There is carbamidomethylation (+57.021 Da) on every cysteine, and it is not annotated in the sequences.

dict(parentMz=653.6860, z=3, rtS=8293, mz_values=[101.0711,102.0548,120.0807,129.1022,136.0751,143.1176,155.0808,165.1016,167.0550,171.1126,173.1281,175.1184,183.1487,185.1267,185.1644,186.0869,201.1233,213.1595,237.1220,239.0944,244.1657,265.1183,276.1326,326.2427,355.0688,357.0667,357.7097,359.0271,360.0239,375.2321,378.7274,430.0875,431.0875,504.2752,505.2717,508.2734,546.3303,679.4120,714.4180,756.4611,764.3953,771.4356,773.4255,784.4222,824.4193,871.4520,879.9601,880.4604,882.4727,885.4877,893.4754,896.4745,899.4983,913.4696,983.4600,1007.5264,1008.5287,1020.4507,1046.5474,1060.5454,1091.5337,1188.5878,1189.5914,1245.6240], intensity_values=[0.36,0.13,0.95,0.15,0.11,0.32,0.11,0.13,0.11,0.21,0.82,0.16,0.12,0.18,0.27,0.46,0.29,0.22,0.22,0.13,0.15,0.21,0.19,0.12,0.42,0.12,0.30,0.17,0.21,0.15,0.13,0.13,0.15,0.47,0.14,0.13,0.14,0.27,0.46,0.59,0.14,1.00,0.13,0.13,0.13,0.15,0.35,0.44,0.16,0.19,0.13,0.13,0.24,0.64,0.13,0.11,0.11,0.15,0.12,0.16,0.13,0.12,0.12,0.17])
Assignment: SLAERNLEFQGPLEISR
Confidence in the match: near certain, 99%
Elemental formula: C85H139N25O28
Cleavages seen: 9 of 16
Protein: Vacuolar protein sorting-associated protein 37C (VPS37C, A5D8V6)
Position in protein: 48-64
Precursor neutral mass: 1958.036 Da
Order not shown by the fragments: S1-L2, A3-L7, P12-L13, I15-S16
Matched peaks:
175.12  y(1)
375.23  y(3)
504.28  y(4)
714.42  y(6)
357.71  y(6)²⁺
771.44  y(7)
899.50  y(8)
1046.55  y(9)
879.96  y(15)²⁺
201.12  b(2)
784.42  b(7)
913.47  b(8)
1060.55  b(9)
1188.59  b(10)
1245.62  b(11)
882.47  y(8)-NH3
871.45  y(15)-NH3²⁺
173.13  a(2)
244.17  a(3)
155.08  internal-GP
185.13  internal-LA
186.09  internal-QG
276.13  internal-FQ
101.07  imm. Q
102.05  imm. E
120.08  imm. F
880.46  y(15)²⁺+i
1189.59  b(10)+i

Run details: The sample was prepared from Homo sapiens. Conditions of this sample: material: prostate tissue (FFPE radical prostatectomy); extract: whole cell protein extract, SAX fractionated; method: Super-SILAC spike-in reference, Q Exactive. Digested with trypsin. For these spectra the fragmentation method was HCD.